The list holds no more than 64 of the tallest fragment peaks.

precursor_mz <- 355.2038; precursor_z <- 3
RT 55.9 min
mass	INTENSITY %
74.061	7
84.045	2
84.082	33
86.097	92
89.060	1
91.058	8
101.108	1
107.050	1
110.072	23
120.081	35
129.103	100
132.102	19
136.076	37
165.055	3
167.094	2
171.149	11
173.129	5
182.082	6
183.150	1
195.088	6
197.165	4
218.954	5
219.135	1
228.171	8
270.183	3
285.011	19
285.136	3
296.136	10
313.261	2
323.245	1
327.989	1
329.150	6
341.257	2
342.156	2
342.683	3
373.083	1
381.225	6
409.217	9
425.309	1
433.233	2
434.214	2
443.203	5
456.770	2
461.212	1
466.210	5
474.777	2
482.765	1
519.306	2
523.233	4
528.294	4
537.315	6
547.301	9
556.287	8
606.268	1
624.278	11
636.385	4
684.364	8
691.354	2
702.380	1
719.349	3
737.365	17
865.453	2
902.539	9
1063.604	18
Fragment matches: 86.097 [imm L/I], 136.076 [imm Y], 120.081 [imm F], 84.082 [imm K-NH3], 110.072 [imm H], 737.365 [y6], 171.149 [a2], 624.278 [y5], 296.136 [int TGH], 409.217 [int ITGH], 228.171 [int VK], 74.061 [imm T], 182.082 [y1], 195.088 [int GH], 329.150 [y2], 443.203 [int TGHF], 466.210 [y3], 523.233 [y4], 719.349 [y6-H2O], 285.136 [int HF], 342.156 [int GHF], 433.233 [y7^2+], 167.094 [int GH-CO], 865.453 [y7], 341.257 [int VKI], 482.765 [y8^2+], 606.268 [y5-H2O], 101.108 [imm K]
Leading candidate: VVKITGHFY (high, 99%)
PTMs: none; Molecular formula: C52H78N12O12; Precursor mass error: +3.1 ppm; Matched intensity: 56%; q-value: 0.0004; From protein: Insulin-like growth factor 2 mRNA-binding protein 3 (IGF2BP3, O00425); Protein's organism: Homo sapiens; Observed mass: 1062.590 Da

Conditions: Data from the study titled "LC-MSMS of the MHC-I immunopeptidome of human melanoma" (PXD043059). This sample is of Homo sapiens origin. The sample: extract: MHC class I immunoprecipitated peptides. Enzyme: none (no digestion step). Acquired on orbitrap.